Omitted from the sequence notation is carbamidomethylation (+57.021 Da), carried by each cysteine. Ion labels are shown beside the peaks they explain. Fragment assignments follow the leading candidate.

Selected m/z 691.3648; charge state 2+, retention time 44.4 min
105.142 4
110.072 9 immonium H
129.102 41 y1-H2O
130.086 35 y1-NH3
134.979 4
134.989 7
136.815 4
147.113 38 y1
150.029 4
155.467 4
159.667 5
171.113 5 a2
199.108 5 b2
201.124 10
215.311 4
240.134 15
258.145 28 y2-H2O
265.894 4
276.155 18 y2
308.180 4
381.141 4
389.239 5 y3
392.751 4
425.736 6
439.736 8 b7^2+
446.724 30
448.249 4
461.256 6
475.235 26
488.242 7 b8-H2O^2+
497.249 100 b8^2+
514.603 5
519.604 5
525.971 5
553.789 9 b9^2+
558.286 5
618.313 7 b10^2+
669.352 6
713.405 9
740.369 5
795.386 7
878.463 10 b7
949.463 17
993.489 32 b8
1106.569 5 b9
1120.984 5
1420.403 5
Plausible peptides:
#1 TPIRSWHDIEK (prob. 99%)
PTMs: none | Formula: C62H96N18O18 | Share of listed intensity explained: 62% | Bonds covered: 5 of 10 | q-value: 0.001

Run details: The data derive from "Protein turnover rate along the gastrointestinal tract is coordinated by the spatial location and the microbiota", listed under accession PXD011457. Sampled organism(s): Mus musculus. Sample conditions: fraction: SAX fraction pH 11. Enzyme used for proteolysis: trypsin. Precursors were fragmented using HCD.